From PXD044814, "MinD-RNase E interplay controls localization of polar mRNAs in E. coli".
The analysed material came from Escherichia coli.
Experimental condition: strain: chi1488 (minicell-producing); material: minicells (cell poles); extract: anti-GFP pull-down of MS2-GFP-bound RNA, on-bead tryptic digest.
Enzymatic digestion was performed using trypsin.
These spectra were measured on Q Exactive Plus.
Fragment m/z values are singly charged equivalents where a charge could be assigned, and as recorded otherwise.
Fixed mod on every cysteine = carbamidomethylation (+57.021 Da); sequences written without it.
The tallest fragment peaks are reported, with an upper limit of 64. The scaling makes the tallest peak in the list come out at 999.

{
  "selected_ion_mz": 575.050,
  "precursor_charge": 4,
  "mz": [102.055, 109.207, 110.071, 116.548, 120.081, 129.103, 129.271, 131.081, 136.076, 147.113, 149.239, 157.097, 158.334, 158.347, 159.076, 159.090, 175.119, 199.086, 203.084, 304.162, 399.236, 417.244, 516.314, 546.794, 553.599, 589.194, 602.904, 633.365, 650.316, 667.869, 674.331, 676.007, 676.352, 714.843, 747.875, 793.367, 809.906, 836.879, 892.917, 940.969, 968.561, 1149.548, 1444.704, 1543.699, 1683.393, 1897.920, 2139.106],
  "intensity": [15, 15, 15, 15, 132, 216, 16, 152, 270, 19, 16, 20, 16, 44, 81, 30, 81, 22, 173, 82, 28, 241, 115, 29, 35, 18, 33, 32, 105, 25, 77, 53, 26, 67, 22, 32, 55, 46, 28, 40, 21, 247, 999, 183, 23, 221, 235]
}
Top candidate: SALKLLQDEDREYGYVIER
How sure: high
PTMs: none | Chemical formula: C101H161N27O34 | Monoisotopic mass: 2296.1699 Da | Matched intensity: 46% | Protein: Glycine betaine/proline betaine transport system ATP-binding protein ProV (proV, P14175) | Residues: 298-316 | Observed mass: 2296.171 Da
Peak labels:
y1	175.119
y2	304.162
y3	417.244
y4	516.314
y10++	650.316
y11++	714.843
y12	1543.699
y14++	892.917
y15	1897.920
y16+++	676.007
y17	2139.106
b2	159.076
b14++	809.906
b16++	940.969
y3-H2O	399.236
a2	131.081
immonium E	102.055
immonium Y	136.076